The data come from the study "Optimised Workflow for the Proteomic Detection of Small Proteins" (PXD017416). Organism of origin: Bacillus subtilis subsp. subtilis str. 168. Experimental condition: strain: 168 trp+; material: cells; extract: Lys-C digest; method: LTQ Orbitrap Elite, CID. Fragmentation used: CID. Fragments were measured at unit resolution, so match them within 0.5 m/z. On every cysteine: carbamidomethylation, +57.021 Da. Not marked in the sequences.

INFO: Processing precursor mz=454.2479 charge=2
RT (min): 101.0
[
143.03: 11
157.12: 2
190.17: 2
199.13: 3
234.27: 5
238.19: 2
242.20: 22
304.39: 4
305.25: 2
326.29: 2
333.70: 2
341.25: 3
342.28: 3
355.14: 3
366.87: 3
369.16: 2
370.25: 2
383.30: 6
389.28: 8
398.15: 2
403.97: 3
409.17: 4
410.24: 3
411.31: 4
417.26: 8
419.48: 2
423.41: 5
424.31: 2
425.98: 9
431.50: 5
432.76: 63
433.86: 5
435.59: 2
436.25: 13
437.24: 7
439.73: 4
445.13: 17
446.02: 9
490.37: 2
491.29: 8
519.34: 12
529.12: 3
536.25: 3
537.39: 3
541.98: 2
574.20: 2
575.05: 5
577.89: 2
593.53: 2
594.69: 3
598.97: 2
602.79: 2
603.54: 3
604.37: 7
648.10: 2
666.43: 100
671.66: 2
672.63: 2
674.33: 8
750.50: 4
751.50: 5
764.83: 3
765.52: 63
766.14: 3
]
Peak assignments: 143.03 -> b1; 234.27 -> y2; 242.20 -> b2; 305.25 -> y3; 389.28 -> b3; 445.13 -> p-H2O^2; 519.34 -> y5; 666.43 -> y6; 674.33 -> b6; 765.52 -> y7
Best candidate: [+43.0058]-VVFDVASK
Confidence: favoured